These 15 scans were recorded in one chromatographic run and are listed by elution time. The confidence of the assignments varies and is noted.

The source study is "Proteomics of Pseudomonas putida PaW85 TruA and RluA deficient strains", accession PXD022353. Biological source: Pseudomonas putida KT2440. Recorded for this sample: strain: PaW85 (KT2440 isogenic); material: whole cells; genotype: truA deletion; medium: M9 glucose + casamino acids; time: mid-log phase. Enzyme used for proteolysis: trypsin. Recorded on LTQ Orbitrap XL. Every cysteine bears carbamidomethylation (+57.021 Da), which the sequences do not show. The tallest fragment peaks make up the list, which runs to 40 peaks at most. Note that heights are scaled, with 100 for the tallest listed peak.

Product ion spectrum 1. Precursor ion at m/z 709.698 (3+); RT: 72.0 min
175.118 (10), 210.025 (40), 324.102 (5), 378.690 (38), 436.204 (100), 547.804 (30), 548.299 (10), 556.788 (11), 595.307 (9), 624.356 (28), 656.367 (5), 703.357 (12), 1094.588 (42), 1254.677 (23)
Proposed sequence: RQRAEDDQLGTQAPLAAER picked at isotope +2
Confidence: about even, 60%
Lower-ranked matches: something unlisted (about even, 40%)
Assigned peaks: 175.118 = y1, 378.690 = b6^2+, 436.204 = b7^2+, 656.367 = y6, 703.357 = parent-NH3^3+, 1254.677 = y12

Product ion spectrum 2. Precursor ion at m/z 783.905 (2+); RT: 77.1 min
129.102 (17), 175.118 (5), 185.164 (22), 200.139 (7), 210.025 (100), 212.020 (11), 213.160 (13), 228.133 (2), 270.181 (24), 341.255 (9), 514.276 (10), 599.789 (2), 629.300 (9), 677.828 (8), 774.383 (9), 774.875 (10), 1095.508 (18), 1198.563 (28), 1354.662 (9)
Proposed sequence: VIGVGGGGGNAVN[Deamidated]HMVK
Confidence: more likely than not, 75%
Lower-ranked matches: VIGVGGGGGN[Deamidated]AVNHMVK (less likely, 10%); something unlisted (less likely, 15%)
Assigned peaks for the leading candidate: 129.102 = y1-H2O, 185.164 = a2, 213.160 = b2, 270.181 = b3, 514.276 = y4, 599.789 = y13^2+, 629.300 = y5, 677.828 = y15^2+, 1198.563 = y13, 1354.662 = y15

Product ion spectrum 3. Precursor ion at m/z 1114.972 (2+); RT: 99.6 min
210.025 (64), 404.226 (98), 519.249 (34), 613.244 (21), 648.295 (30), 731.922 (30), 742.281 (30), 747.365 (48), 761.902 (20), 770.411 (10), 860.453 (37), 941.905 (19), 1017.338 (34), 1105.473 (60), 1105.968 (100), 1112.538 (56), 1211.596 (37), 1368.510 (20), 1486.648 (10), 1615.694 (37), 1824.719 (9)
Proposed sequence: MGGTHEECDVHDIVEDTQR picked at isotope +1
Confidence: almost certain, 99%
Matched intensity: 82%
Cleavages seen: 9 of 18
Order not shown by the fragments: M1-E6, C8-D9, H11-D12, T17-R19
Assigned peaks: 404.226 = y3, 519.249 = y4, 613.244 = b6, 648.295 = y5, 742.281 = b7, 747.365 = y6, 860.453 = y7, 1017.338 = b9, 1105.473 = parent-H2O^2+, 1105.968 = parent-NH3^2+, 1112.538 = y9, 1211.596 = y10, 1368.510 = b12, 1486.648 = y12, 1615.694 = y13, 1824.719 = b16

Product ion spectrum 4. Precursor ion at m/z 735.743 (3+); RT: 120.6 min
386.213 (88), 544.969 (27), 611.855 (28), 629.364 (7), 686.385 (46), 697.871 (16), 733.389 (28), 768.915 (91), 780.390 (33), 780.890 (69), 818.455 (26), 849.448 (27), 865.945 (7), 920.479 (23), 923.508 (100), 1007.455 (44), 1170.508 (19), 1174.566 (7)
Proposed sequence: ISASPLVAAGDTPGQQARPLVR picked at isotope +1
Confidence: highly likely, 90%
Matched intensity: 42%
Cleavages seen: 6 of 21
Order not shown by the fragments: I1-S4, P5-L6, G10-D11, T12-R22
Assigned peaks: 611.855 = y11^2+, 697.871 = y13^2+, 733.389 = y14^2+, 768.915 = y15^2+, 818.455 = y16^2+, 923.508 = y18^2+

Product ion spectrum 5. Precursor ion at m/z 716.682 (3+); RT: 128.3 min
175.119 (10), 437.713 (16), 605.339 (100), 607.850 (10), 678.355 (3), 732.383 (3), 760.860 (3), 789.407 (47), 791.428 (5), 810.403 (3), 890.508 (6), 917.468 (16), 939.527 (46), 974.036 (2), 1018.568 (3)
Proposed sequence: ANQDVVKQFQDARDEMPR picked at isotope +1
Confidence: about even, 60%
Lower-ranked matches: something unlisted (about even, 40%)
Assigned peaks: 175.119 = y1, 437.713 = y7^2+, 760.860 = y12^2+, 810.403 = y13^2+

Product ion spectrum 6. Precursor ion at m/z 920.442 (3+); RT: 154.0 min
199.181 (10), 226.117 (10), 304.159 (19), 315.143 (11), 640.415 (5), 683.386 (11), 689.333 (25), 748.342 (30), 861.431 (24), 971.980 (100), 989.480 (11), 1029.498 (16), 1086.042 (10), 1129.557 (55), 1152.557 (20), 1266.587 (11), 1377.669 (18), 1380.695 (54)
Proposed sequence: ADWQSLDPEAAREAEKYDNPIPSR picked at isotope +1
Confidence: about even, 60%
Lower-ranked matches: something unlisted (about even, 40%)
Assigned peaks: 315.143 = internal-WQ, 683.386 = y6, 971.980 = y17^2+, 1029.498 = y18^2+, 1086.042 = y19^2+, 1129.557 = y20^2+

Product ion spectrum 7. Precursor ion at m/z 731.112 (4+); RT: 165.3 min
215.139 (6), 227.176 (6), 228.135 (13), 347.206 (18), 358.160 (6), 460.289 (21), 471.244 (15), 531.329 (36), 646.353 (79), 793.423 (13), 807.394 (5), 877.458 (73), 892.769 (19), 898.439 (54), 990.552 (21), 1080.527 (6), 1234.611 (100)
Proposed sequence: NITDIDDKIINRANEN[Deamidated]GETFDALTAR picked at isotope +1
Confidence: more likely than not, 65%
Lower-ranked matches: NITDIDDKIINRAN[Deamidated]ENGETFDALTAR picked at isotope +1 (less likely, 10%); NITDIDDKIIN[Deamidated]RANENGETFDALTAR picked at isotope +1 (less likely, 10%); something unlisted (less likely, 15%)
Assigned peaks for the leading candidate: 215.139 = internal-IT, 227.176 = internal-II, 228.135 = b2, 347.206 = y3, 460.289 = y4, 531.329 = y5, 646.353 = y6, 793.423 = y7, 898.439 = y24^3+, 1080.527 = y10

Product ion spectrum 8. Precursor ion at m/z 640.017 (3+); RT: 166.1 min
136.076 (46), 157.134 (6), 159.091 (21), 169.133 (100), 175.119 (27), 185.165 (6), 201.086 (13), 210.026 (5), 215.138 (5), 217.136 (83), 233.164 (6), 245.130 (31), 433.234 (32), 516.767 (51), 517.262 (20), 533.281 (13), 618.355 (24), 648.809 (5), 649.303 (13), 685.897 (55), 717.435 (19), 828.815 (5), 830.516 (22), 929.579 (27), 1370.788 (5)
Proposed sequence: IMAETPCAIVIVTVDRK picked at isotope +2
Confidence: highly likely, 90%
Matched intensity: 44%
Cleavages seen: 6 of 16
Order not shown by the fragments: I1-M2, A3-T5, P6-I9, T13-K17
Assigned peaks: 201.086 = internal-AE, 217.136 = a2, 245.130 = b2, 618.355 = y5, 685.897 = y12^2+, 717.435 = y6, 830.516 = y7, 929.579 = y8, 1370.788 = y12

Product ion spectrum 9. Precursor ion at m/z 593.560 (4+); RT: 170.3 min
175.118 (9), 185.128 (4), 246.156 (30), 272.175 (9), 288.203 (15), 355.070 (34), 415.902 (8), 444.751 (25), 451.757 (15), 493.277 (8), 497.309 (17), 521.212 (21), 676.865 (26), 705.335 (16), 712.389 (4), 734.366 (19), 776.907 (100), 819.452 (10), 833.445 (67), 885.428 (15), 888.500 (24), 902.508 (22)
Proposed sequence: VRENLDRLQLDAELIACDAR picked at isotope +1
Confidence: highly likely, 90%
Matched intensity: 55%
Cleavages seen: 7 of 19
Order not shown by the fragments: V1-D11, I15-A16, C17-D18
Assigned peaks: 175.118 = y1, 185.128 = internal-IA, 246.156 = y2, 521.212 = y4, 676.865 = b11^2+, 705.335 = y6, 712.389 = b12^2+, 776.907 = b13^2+, 833.445 = b14^2+

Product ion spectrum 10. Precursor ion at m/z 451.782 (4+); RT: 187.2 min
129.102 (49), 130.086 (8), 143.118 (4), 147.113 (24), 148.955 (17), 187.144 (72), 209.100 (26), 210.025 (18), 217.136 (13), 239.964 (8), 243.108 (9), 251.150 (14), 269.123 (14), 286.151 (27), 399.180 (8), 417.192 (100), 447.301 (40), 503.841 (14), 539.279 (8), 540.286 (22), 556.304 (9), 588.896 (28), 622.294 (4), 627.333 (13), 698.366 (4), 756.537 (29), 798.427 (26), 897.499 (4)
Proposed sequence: ERMPLAVLHALALIKK picked at isotope +1
Confidence: about even, 50%
Lower-ranked matches: ERMPIAVLHALALIKK picked at isotope +1 (about even, 50%)
Assigned peaks for the leading candidate: 129.102 = y1-H2O, 130.086 = y1-NH3, 147.113 = y1, 209.100 = b3^2+, 251.150 = internal-LH, 269.123 = b2-NH3, 286.151 = b2, 399.180 = b3-H2O, 417.192 = b3, 447.301 = y8^2+, 503.841 = y9^2+, 588.896 = y11^2+, 627.333 = b5, 698.366 = b6, 756.537 = y7

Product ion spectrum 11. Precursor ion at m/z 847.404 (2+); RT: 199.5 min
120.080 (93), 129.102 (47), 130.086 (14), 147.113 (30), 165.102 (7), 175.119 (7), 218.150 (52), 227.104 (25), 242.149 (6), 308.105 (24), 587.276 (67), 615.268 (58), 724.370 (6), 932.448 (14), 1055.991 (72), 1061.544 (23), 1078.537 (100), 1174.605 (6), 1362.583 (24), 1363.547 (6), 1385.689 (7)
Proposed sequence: FCLGHPWEFMGIAK picked at isotope +1
Confidence: highly likely, 90%
Matched intensity: 76%
Cleavages seen: 5 of 13
Order not shown by the fragments: F1-C2, L3-H5, P6-G11
Assigned peaks: 120.080 = imm. F, 129.102 = y1-H2O, 130.086 = y1-NH3, 147.113 = y1, 218.150 = y2, 242.149 = internal-GIA, 308.105 = b2, 587.276 = a5, 615.268 = b5, 1078.537 = y9, 1362.583 = b11, 1385.689 = y12

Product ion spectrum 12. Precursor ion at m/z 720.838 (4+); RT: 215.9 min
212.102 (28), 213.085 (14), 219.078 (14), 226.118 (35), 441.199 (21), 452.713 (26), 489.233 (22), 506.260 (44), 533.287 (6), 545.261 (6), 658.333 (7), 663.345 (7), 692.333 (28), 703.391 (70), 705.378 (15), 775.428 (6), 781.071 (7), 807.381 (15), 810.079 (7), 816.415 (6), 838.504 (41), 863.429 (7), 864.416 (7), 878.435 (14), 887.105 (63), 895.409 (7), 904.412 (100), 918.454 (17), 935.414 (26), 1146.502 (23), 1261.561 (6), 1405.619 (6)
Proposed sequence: M[Oxidation]AMIDRNWGWGSPVDEIPDFGEPSR picked at isotope +2
Confidence: about even, 50%
Lower-ranked matches: MAM[Oxidation]IDRNWGWGSPVDEIPDFGEPSR picked at isotope +2 (less likely, 5%); something unlisted (about even, 45%)
Assigned peaks for the leading candidate: 219.078 = b2, 441.199 = internal-PVDE, 452.713 = y8^2+, 545.261 = y5, 692.333 = y6, 904.412 = y8, 1261.561 = y11

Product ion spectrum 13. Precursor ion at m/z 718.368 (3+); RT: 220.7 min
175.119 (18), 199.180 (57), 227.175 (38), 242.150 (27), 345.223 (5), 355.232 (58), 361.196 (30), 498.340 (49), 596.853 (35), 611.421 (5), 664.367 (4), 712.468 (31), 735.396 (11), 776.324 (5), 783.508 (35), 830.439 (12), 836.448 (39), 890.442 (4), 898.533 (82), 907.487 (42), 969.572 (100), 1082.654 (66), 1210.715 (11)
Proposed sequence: LIEECMLAANVATAEFLQK picked at isotope +2
Confidence: highly likely, 90%
Matched intensity: 26%
Cleavages seen: 6 of 18
Order not shown by the fragments: E3-M6, L7-V11, E15-K19
Assigned peaks: 199.180 = a2, 227.175 = b2, 664.367 = y5, 735.396 = y6, 776.324 = b6, 836.448 = y7, 907.487 = y8

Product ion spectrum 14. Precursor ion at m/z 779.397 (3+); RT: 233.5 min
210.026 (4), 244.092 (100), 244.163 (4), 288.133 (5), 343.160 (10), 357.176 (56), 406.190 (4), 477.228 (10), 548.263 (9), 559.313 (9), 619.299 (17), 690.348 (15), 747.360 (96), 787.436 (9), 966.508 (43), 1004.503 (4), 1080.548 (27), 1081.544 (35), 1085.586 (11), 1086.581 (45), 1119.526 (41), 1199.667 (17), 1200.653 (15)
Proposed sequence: FSALIASGEQLVGDSLGAAAADSGK picked at isotope +1
Confidence: more likely than not, 80%
Lower-ranked matches: FAALIGSSEQLVGDSLGAAAADSGK picked at isotope +1 (less likely, 10%)
Assigned peaks for the leading candidate: 288.133 = b3-H2O, 406.190 = y4, 477.228 = y5, 548.263 = y6, 619.299 = y7, 690.348 = y8, 747.360 = y9, 1004.503 = b10, 1119.526 = y13

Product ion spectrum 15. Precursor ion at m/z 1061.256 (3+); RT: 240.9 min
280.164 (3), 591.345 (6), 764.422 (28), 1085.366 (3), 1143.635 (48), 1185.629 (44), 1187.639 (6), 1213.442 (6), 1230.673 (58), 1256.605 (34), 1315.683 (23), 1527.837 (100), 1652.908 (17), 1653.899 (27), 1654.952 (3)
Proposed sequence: KIMWTVQGQLPLSGLPTVSPQIVDSPFLK picked at isotope +2
Confidence: about even, 60%
Lower-ranked matches: something unlisted (about even, 40%)
Assigned peaks: 591.345 = y5, 764.422 = y14^2+, 1143.635 = y10, 1185.629 = b10, 1230.673 = y11, 1527.837 = y14, 1652.908 = b15, 1653.899 = b15 isotope